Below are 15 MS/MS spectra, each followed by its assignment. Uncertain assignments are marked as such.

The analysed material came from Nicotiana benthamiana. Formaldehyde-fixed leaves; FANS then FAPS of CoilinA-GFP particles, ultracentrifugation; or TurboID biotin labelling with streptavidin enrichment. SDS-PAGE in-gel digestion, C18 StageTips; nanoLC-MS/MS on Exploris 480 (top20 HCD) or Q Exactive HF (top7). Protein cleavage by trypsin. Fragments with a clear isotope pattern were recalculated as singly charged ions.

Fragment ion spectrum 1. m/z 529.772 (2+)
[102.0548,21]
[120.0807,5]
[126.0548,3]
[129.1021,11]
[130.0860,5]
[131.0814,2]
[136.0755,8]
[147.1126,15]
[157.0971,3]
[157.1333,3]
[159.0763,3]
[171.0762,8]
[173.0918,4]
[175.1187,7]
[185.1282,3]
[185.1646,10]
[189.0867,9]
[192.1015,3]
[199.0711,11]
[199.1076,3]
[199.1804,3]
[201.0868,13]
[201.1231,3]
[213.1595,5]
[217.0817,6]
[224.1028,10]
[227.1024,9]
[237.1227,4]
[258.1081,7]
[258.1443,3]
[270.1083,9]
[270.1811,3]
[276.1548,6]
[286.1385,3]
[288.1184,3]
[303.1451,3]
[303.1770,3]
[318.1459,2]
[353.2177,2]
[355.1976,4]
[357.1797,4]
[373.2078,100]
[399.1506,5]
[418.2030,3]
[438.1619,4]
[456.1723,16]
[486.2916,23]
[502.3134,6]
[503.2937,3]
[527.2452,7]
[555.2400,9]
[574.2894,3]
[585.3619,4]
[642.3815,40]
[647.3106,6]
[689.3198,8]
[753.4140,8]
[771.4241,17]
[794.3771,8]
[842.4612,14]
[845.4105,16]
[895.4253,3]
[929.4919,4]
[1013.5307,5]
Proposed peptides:
- ESAEGVIPEK (0.99)
Order not shown by the fragments: none
Explained peaks: 102.0548 -> a1; 129.1021 -> y1-18; 130.0860 -> y1-17; 131.0814 -> int(SA-28); 147.1126 -> y1; 157.0971 -> int(GV); 159.0763 -> int(SA); 173.0918 -> int(AE-28); 185.1646 -> int(VI-28); 189.0867 -> a2; 199.0711 -> b2-18; 199.1076 -> int(PE-28); 201.0868 -> int(AE); 213.1595 -> int(VI); 217.0817 -> b2; 227.1024 -> int(PE); 258.1081 -> int(AEG); 258.1443 -> y2-18; 270.1083 -> b3-18; 270.1811 -> int(GVI); 276.1548 -> y2; 286.1385 -> int(EGV); 288.1184 -> b3; 355.1976 -> y3-18; 373.2078 -> y3; 399.1506 -> b4-18; 456.1723 -> b5-18; 486.2916 -> y4; 555.2400 -> b6-18; 585.3619 -> y5; 642.3815 -> y6; 753.4140 -> y7-18; 771.4241 -> y7; 842.4612 -> y8; 929.4919 -> y9

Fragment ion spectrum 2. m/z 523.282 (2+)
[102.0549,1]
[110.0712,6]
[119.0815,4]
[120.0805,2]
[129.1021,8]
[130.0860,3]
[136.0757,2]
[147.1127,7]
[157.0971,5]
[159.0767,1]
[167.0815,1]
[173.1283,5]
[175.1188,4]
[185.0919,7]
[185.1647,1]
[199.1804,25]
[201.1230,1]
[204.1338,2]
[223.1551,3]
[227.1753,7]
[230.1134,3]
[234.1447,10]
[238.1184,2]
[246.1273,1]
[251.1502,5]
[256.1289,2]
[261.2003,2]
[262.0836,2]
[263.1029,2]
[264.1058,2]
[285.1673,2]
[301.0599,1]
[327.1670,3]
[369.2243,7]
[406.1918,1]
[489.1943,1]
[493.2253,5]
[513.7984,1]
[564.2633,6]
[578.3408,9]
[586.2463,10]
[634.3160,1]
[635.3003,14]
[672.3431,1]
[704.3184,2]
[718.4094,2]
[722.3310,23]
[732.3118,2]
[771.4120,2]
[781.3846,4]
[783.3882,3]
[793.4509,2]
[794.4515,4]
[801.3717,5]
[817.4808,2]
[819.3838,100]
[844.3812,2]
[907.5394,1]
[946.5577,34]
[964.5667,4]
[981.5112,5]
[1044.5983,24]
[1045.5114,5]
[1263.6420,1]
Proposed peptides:
- LIPSAASGDSK (0.99)
Order not shown by the fragments: G8-D9
Explained peaks: 129.1021 -> y1-18; 130.0860 -> y1-17; 147.1127 -> y1; 157.0971 -> int(PS-28); 159.0767 -> int(SA); 167.0815 -> int(PS-18); 185.0919 -> int(PS); 199.1804 -> a2; 227.1753 -> b2; 230.1134 -> int(SAA); 234.1447 -> y2; 238.1184 -> int(PSA-18); 256.1289 -> int(PSA); 327.1670 -> int(PSAA); 406.1918 -> y4; 493.2253 -> y5; 564.2633 -> y6; 635.3003 -> y7; 704.3184 -> y8-18; 722.3310 -> y8; 801.3717 -> y9-18; 819.3838 -> y9

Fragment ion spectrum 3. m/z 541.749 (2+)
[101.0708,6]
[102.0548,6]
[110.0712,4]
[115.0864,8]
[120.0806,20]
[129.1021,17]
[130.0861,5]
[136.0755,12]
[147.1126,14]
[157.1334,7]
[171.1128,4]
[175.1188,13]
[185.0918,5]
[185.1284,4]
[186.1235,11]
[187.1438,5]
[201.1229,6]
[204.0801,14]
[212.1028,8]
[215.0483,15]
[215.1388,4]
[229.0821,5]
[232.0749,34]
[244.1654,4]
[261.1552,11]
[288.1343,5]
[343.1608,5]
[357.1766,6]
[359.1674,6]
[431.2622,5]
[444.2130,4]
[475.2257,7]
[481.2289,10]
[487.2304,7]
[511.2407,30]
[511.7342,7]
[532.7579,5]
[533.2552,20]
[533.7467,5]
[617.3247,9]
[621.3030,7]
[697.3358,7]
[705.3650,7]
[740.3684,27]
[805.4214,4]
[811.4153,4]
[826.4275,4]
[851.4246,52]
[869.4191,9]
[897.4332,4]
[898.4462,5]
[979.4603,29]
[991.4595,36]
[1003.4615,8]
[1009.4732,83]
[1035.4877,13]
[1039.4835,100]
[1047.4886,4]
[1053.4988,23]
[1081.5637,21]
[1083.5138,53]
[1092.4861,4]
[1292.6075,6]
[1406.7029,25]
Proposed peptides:
- AC[Carbamidomethyl]FSADAVNK (0.99)
Order not shown by the fragments: A1-C2, F3-S4, A5-D6, A7-V8
Explained peaks: 120.0806 -> immonium F; 129.1021 -> y1-18; 130.0861 -> y1-17; 147.1126 -> y1; 204.0801 -> a2; 232.0749 -> b2; 261.1552 -> y2; 431.2622 -> y4; 617.3247 -> y6; 851.4246 -> y8

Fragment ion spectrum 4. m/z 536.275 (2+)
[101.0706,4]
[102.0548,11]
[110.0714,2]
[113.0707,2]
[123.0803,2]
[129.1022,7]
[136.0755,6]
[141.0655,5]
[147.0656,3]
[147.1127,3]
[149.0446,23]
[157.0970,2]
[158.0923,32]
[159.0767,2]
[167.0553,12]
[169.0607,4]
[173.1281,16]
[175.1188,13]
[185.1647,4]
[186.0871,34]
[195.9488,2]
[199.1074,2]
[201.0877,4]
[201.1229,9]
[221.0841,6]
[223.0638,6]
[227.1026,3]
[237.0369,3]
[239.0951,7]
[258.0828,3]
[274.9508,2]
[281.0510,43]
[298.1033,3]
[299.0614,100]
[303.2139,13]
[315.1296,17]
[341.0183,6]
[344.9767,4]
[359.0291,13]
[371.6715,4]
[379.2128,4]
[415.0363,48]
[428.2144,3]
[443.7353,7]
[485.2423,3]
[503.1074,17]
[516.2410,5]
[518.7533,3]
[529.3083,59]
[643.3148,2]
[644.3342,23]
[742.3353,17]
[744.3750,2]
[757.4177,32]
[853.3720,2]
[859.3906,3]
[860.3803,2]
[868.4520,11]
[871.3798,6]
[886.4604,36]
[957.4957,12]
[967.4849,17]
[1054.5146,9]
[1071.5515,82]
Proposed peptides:
- NAELDPEKR (0.99)
Order not shown by the fragments: P6-E7
Explained peaks: 102.0548 -> immonium E; 158.0923 -> a2; 169.0607 -> b2-17; 175.1188 -> y1; 186.0871 -> b2; 298.1033 -> b3-17; 303.2139 -> y2; 315.1296 -> b3; 379.2128 -> y6^2+; 428.2144 -> b4; 443.7353 -> y7^2+; 529.3083 -> y4; 644.3342 -> y5; 757.4177 -> y6; 868.4520 -> y7-18; 886.4604 -> y7; 957.4957 -> y8

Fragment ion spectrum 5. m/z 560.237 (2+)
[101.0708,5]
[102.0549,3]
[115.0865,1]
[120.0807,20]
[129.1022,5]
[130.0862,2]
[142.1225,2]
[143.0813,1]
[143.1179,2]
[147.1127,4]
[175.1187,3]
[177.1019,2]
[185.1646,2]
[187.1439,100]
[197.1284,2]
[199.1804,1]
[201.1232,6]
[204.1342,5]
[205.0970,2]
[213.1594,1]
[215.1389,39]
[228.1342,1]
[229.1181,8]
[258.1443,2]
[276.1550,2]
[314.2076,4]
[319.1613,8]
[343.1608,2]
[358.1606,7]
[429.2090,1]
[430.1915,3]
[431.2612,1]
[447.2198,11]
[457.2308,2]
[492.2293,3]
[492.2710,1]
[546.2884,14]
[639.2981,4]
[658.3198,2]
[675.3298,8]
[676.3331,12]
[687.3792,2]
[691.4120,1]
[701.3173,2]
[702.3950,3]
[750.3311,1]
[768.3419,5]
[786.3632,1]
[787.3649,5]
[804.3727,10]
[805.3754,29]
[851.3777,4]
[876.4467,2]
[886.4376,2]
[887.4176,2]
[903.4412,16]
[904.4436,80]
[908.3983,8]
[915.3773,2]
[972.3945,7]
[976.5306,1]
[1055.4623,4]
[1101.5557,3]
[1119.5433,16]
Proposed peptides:
- FGM[Oxidation]EFSEEK (0.90)
Order not shown by the fragments: S6-E7
Explained peaks: 102.0549 -> immonium E; 120.0807 -> immonium F; 129.1022 -> y1-18; 130.0862 -> y1-17; 147.1127 -> y1; 177.1019 -> a2; 205.0970 -> b2; 258.1443 -> y2-18; 276.1550 -> y2; 492.2293 -> y4; 639.2981 -> y5; 750.3311 -> y6-18; 768.3419 -> y6; 851.3777 -> y7-64; 908.3983 -> y8-64; 915.3773 -> y7; 972.3945 -> y8

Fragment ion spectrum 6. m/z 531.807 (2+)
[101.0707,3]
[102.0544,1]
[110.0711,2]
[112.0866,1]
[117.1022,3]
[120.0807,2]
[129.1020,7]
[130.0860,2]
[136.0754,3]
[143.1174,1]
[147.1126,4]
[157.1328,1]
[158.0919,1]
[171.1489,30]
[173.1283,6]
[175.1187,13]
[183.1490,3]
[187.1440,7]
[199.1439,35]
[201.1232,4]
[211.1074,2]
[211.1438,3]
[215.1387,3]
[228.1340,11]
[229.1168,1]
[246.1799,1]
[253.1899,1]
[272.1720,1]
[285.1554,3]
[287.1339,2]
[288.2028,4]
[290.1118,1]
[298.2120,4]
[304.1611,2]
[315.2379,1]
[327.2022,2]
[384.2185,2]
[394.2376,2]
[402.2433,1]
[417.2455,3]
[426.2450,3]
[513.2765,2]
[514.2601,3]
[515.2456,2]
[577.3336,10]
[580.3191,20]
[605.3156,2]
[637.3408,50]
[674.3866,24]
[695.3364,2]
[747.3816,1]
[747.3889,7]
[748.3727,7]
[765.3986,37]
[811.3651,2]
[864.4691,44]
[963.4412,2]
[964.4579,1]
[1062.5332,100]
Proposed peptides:
- VVVQGPGPGPR (0.99)
Order not shown by the fragments: P6-G7, P8-G9
Explained peaks: 101.0707 -> immonium Q; 112.0866 -> immonium R-17; 158.0919 -> y1-17; 171.1489 -> a2; 175.1187 -> y1; 199.1439 -> b2; 228.1340 -> int(VQ); 272.1720 -> y2; 285.1554 -> int(VQG); 298.2120 -> b3; 327.2022 -> int(VVQ); 426.2450 -> y4; 580.3191 -> y6; 637.3408 -> y7; 748.3727 -> y8-17; 765.3986 -> y8; 864.4691 -> y9

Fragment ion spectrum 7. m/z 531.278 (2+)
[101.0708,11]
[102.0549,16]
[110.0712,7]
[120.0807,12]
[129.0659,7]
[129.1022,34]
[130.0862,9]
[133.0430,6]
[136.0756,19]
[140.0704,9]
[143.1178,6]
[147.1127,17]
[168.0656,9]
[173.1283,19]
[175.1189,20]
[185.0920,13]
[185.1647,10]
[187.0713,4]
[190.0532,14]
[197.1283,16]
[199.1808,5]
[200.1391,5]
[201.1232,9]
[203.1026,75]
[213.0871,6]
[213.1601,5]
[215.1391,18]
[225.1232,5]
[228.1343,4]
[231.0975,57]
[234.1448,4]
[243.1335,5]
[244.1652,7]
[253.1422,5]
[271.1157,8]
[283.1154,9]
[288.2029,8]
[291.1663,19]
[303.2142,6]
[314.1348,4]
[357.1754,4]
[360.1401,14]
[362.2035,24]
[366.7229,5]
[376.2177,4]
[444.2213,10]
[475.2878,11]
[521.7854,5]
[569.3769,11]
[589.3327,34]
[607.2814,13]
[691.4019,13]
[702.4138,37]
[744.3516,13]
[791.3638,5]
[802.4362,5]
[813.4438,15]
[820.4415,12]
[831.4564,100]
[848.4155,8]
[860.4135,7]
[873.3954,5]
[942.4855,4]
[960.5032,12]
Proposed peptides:
- TEELNLAGSK (0.99)
Order not shown by the fragments: none
Explained peaks: 101.0708 -> int(AG-28); 102.0549 -> immonium E; 129.0659 -> int(AG); 129.1022 -> y1-18; 130.0862 -> y1-17; 147.1127 -> y1; 200.1391 -> int(LN-28); 203.1026 -> a2; 213.0871 -> b2-18; 215.1391 -> int(EL-28); 225.1232 -> int(EL-18); 228.1343 -> int(LN); 231.0975 -> b2; 234.1448 -> y2; 243.1335 -> int(EL); 291.1663 -> y3; 357.1754 -> int(ELN); 360.1401 -> b3; 362.2035 -> y4; 475.2878 -> y5; 589.3327 -> y6; 702.4138 -> y7; 813.4438 -> y8-18; 831.4564 -> y8; 942.4855 -> y9-18; 960.5032 -> y9

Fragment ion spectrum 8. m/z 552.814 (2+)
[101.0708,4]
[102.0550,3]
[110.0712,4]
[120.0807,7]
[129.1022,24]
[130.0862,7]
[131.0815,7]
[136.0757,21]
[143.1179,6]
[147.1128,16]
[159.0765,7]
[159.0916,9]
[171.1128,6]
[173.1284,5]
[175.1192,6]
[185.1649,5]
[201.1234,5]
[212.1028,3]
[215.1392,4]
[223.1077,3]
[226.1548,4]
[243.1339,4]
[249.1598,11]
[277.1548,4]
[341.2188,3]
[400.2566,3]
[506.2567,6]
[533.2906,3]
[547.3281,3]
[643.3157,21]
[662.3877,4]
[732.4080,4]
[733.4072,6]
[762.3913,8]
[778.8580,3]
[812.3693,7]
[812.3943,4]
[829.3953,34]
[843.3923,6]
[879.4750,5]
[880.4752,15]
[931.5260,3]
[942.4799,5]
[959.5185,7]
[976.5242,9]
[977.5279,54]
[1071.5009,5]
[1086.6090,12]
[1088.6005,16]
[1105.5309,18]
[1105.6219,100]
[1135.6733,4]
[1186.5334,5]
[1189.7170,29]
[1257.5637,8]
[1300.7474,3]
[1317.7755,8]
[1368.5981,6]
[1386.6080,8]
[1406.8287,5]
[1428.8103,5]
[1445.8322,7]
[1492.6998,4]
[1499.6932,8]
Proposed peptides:
- KPFGQFGPVK (0.90)
Order not shown by the fragments: G4-Q5, P8-V9
Explained peaks: 101.0708 -> immonium Q; 120.0807 -> immonium F; 129.1022 -> y1-18; 130.0862 -> y1-17; 147.1128 -> y1; 226.1548 -> b2; 400.2566 -> y4; 547.3281 -> y5; 732.4080 -> y7; 762.3913 -> b7; 879.4750 -> y8; 976.5242 -> y9

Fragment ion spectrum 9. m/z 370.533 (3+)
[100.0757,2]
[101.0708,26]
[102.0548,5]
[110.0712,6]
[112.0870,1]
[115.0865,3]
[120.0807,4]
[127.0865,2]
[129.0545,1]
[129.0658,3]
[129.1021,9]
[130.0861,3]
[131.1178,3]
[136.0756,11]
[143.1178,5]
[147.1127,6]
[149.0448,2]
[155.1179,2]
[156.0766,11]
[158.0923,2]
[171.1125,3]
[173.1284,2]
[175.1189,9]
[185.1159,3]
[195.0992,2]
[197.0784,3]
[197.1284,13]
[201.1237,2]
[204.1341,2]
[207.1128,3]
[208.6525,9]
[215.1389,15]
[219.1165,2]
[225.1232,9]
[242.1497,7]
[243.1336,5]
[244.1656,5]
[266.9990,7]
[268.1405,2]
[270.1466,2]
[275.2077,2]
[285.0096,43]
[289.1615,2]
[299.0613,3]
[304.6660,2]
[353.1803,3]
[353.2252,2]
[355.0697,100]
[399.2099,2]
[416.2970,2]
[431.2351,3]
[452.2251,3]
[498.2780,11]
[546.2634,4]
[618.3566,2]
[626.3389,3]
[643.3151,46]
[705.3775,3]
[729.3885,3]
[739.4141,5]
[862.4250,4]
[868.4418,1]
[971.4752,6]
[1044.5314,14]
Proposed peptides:
- VAAYDTVDKK (0.90)
Order not shown by the fragments: V1-A2, D5-D8
Explained peaks: 129.1021 -> y1-18; 130.0861 -> y1-17; 136.0756 -> immonium Y; 143.1178 -> a2; 147.1127 -> y1; 171.1125 -> b2; 242.1497 -> b3; 275.2077 -> y2; 705.3775 -> y6; 868.4418 -> y7

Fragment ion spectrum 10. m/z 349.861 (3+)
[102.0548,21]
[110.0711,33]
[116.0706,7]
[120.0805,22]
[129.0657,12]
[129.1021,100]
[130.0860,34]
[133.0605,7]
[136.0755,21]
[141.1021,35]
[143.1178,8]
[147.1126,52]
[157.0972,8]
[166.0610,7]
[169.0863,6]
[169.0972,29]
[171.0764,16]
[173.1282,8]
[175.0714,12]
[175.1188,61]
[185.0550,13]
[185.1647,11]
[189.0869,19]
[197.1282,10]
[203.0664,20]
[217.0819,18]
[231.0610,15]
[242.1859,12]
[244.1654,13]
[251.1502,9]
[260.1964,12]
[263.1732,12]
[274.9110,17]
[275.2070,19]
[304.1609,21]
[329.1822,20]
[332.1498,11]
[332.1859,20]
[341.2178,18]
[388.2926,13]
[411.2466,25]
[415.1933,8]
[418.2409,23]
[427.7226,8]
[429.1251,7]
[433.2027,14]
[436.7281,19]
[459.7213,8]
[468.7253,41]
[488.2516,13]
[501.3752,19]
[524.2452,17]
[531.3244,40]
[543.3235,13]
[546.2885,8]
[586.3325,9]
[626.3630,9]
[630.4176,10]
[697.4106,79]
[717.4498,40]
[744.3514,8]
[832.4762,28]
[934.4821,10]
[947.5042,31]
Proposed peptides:
- ESTNDLLKK (0.80)
Explained peaks: 102.0548 -> a1; 129.1021 -> y1-18; 130.0860 -> y1-17; 147.1126 -> y1; 189.0869 -> a2; 217.0819 -> b2; 275.2070 -> y2; 388.2926 -> y3; 501.3752 -> y4

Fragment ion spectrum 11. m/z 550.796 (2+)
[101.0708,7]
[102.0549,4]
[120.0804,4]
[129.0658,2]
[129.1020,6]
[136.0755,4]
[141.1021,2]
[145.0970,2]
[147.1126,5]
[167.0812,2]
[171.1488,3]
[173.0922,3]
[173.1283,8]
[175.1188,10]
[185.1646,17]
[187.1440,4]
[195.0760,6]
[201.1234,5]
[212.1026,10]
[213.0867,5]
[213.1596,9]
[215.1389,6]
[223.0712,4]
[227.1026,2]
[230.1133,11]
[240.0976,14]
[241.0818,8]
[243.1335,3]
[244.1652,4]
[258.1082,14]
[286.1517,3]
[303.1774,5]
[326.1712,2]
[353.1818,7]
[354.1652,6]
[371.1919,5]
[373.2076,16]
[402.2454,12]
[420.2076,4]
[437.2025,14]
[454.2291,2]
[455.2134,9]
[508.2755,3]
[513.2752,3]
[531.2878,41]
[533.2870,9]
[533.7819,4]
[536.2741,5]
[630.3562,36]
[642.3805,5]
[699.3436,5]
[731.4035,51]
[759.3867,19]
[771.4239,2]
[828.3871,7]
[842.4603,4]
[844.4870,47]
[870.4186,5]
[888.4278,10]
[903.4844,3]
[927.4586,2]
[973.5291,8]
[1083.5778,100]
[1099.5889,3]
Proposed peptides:
- VIEPLESEGK (0.45)
- VLEPLESEGK (0.45)
These differ only by I and L, which have the same mass.
Explained peaks for the first candidate: 102.0549 -> immonium E; 129.1020 -> y1-18; 147.1126 -> y1; 185.1646 -> a2; 213.1596 -> b2; 371.1919 -> y7-18^2+; 420.2076 -> y4; 759.3867 -> y7; 870.4186 -> y8-18; 888.4278 -> y8

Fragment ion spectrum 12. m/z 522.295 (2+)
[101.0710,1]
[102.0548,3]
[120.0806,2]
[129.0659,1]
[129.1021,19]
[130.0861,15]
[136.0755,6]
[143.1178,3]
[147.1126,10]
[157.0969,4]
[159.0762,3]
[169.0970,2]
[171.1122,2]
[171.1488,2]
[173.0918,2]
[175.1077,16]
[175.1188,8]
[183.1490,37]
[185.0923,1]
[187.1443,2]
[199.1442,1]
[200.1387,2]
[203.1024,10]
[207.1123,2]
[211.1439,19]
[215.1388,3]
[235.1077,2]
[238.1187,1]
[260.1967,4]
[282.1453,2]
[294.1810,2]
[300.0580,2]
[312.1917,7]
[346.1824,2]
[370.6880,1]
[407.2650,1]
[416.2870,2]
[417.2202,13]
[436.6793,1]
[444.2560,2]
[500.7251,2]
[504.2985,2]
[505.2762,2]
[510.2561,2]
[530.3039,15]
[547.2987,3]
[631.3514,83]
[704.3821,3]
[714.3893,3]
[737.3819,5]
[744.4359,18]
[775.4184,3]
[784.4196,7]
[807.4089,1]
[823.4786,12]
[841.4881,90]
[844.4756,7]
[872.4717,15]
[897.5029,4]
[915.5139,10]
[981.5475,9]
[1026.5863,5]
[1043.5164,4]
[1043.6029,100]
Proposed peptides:
- TTPITIANGR (0.99)
Order not shown by the fragments: N8-G9
Explained peaks: 175.1077 -> a2; 175.1188 -> y1; 183.1490 -> int(PI-28); 185.0923 -> b2-18; 187.1443 -> int(IT-28); 203.1024 -> b2; 211.1439 -> int(PI); 215.1388 -> int(IT); 282.1453 -> b3-18; 294.1810 -> int(TPI-18); 312.1917 -> int(TPI); 346.1824 -> y3; 417.2202 -> y4; 530.3039 -> y5; 631.3514 -> y6; 744.4359 -> y7; 823.4786 -> y8-18; 841.4881 -> y8

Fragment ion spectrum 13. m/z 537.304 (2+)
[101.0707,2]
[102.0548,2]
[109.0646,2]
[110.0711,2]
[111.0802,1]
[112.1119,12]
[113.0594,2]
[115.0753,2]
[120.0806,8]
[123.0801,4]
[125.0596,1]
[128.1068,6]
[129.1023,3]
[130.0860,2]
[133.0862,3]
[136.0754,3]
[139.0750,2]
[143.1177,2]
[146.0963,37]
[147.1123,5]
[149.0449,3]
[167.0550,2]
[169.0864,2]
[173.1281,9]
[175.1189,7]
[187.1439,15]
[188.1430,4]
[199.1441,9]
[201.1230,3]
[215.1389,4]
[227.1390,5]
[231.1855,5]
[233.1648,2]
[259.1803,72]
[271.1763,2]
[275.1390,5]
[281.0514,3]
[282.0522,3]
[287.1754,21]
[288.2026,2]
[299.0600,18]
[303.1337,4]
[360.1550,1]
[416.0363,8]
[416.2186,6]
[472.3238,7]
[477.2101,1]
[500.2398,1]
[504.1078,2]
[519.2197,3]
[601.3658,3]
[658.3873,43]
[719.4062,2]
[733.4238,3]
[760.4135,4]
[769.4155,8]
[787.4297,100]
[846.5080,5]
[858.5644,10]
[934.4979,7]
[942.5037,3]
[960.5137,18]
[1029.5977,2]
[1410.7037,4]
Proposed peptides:
- LLMDEALIR (0.45)
- ILMDEALIR (0.45)
These differ only by I and L, which have the same mass.
Explained peaks for the first candidate: 102.0548 -> immonium E; 175.1189 -> y1; 271.1763 -> y2-17; 288.2026 -> y2; 472.3238 -> y4; 601.3658 -> y5; 942.5037 -> y8-18; 960.5137 -> y8

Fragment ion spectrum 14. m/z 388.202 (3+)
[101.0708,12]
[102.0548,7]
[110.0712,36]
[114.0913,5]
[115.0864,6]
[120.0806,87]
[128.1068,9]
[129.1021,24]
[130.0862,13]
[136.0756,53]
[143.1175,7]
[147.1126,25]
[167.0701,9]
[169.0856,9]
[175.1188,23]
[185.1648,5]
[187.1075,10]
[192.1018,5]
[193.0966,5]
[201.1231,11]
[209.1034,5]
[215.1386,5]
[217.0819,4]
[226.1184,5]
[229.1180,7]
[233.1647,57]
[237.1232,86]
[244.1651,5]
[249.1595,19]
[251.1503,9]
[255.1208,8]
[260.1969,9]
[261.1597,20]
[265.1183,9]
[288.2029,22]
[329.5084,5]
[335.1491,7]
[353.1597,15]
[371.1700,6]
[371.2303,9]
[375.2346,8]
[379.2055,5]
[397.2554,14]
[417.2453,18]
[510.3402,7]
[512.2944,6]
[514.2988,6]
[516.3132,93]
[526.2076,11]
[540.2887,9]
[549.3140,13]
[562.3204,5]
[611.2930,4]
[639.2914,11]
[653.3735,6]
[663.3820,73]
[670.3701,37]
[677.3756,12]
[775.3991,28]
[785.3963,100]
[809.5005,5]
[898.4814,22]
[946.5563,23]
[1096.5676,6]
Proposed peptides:
- TYIDC[Carbamidomethyl]LHLK (0.99)
Order not shown by the fragments: T1-Y2
Explained peaks: 110.0712 -> immonium H; 129.1021 -> y1-18; 130.0862 -> y1-17; 136.0756 -> immonium Y; 147.1126 -> y1; 237.1232 -> a2; 260.1969 -> y2; 265.1183 -> b2; 397.2554 -> y3; 510.3402 -> y4; 526.2076 -> int(DC[Carbamidomethyl]LH); 670.3701 -> y5; 785.3963 -> y6; 898.4814 -> y7

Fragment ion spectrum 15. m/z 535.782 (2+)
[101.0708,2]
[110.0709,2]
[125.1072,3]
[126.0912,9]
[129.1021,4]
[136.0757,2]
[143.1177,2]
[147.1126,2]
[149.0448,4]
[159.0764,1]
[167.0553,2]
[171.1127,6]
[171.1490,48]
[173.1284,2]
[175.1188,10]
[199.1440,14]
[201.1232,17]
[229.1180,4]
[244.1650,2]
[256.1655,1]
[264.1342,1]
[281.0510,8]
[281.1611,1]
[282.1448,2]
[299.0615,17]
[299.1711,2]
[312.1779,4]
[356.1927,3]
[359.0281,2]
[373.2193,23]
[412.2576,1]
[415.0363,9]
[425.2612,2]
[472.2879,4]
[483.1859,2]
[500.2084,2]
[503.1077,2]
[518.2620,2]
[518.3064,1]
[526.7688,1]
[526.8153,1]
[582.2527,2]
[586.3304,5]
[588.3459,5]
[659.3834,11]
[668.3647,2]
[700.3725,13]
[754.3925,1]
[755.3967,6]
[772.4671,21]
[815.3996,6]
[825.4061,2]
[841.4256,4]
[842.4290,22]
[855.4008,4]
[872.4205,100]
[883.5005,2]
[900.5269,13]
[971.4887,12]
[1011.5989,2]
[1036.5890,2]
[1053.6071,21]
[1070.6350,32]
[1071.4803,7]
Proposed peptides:
- VVGDNNVPTR (0.99)
Order not shown by the fragments: P8-T9
Explained peaks: 171.1490 -> a2; 175.1188 -> y1; 199.1440 -> b2; 256.1655 -> b3; 356.1927 -> y3-17; 373.2193 -> y3; 472.2879 -> y4; 582.2527 -> b6-17; 586.3304 -> y5; 700.3725 -> y6; 815.3996 -> y7; 855.4008 -> y8-17; 872.4205 -> y8; 971.4887 -> y9